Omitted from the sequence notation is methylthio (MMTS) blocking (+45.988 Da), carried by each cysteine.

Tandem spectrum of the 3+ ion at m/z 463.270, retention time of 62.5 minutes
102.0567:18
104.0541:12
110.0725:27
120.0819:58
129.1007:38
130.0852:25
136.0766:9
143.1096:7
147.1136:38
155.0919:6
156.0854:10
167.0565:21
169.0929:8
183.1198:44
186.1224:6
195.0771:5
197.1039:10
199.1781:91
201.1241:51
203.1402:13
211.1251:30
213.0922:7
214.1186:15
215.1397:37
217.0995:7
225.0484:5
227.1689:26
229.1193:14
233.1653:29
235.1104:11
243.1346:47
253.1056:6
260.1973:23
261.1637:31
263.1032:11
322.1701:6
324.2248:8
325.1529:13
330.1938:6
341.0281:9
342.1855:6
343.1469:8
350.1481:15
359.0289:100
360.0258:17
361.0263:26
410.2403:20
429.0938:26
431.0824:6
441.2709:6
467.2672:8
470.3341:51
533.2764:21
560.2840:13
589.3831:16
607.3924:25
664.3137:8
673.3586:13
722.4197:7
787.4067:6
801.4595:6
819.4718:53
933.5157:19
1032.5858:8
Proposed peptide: ILEVNPDHPIIK, probability 0.98
Theoretical neutral mass: 1386.7871 Da; Backbone bonds with an ion: 8 of 11; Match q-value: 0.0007; Precursor neutral mass: 1386.788 Da
Labelled peaks:
102.0567:18 (E immonium)
104.0541:12 (unassigned)
110.0725:27 (H immonium)
120.0819:58 (unassigned)
129.1007:38 (y1-H2O+)
130.0852:25 (y1-NH3+)
136.0766:9 (unassigned)
143.1096:7 (unassigned)
147.1136:38 (y1+)
155.0919:6 (unassigned)
156.0854:10 (unassigned)
167.0565:21 (unassigned)
169.0929:8 (unassigned)
183.1198:44 (unassigned)
186.1224:6 (unassigned)
195.0771:5 (unassigned)
197.1039:10 (unassigned)
199.1781:91 (a2+)
201.1241:51 (unassigned)
203.1402:13 (unassigned)
211.1251:30 (unassigned)
213.0922:7 (unassigned)
214.1186:15 (unassigned)
215.1397:37 (unassigned)
217.0995:7 (unassigned)
225.0484:5 (unassigned)
227.1689:26 (unassigned)
229.1193:14 (unassigned)
233.1653:29 (unassigned)
235.1104:11 (unassigned)
243.1346:47 (unassigned)
253.1056:6 (unassigned)
260.1973:23 (y2+)
261.1637:31 (unassigned)
263.1032:11 (unassigned)
322.1701:6 (unassigned)
324.2248:8 (unassigned)
325.1529:13 (unassigned)
330.1938:6 (unassigned)
341.0281:9 (unassigned)
342.1855:6 (unassigned)
343.1469:8 (unassigned)
350.1481:15 (PDH internal)
359.0289:100 (unassigned)
360.0258:17 (unassigned)
361.0263:26 (unassigned)
410.2403:20 (y7++)
429.0938:26 (unassigned)
431.0824:6 (unassigned)
441.2709:6 (unassigned)
467.2672:8 (unassigned)
470.3341:51 (y4+)
533.2764:21 (unassigned)
560.2840:13 (PDHPI internal)
589.3831:16 (unassigned)
607.3924:25 (y5+)
664.3137:8 (unassigned)
673.3586:13 (unassigned)
722.4197:7 (y6+)
787.4067:6 (unassigned)
801.4595:6 (y7-H2O+)
819.4718:53 (y7+)
933.5157:19 (y8+)
1032.5858:8 (y9+)

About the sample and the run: Material from Solanum tuberosum was analysed. Peptides were generated by digestion with trypsin. Mass spectrometer: Q Exactive.